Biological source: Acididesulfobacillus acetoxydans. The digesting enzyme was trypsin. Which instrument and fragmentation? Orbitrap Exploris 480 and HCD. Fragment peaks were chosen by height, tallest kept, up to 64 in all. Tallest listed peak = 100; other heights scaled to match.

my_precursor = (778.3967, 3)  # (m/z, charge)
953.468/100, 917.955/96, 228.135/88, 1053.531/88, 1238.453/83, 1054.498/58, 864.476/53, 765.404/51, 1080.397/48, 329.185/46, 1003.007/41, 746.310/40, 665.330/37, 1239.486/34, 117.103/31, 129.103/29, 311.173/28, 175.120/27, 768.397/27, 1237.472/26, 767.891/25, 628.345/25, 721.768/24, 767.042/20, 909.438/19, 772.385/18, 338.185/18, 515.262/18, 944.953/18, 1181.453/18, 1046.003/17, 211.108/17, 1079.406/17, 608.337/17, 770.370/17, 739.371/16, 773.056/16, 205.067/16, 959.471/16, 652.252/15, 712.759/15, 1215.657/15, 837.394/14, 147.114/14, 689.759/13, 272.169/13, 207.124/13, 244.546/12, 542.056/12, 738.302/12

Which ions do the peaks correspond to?
- y17++, 953.468
- y16++, 917.955
- b2+, 228.135
- y19++, 1053.531
- y7+, 864.476
- y6+, 765.404
- b3+, 329.185
- y18++, 1003.007
- b3-H2O+, 311.173
- y1+, 175.120
- y13++ 13C, 768.397
- y13++, 767.891
- y5+, 628.345
- y16-NH3++, 909.438
- precursor-H2O+++, 772.385
- y4+, 515.262
- y17-NH3++, 944.953
- b2-NH3+, 211.108
- y10++, 608.337
- y12++, 739.371
- y10+, 1215.657
- y2+, 272.169

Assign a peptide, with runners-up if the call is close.
VQTVAGNEGFDTHIVHLENPR [high]

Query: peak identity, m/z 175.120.
m/z 175.120: y1+, the last residue (R), charge 1+.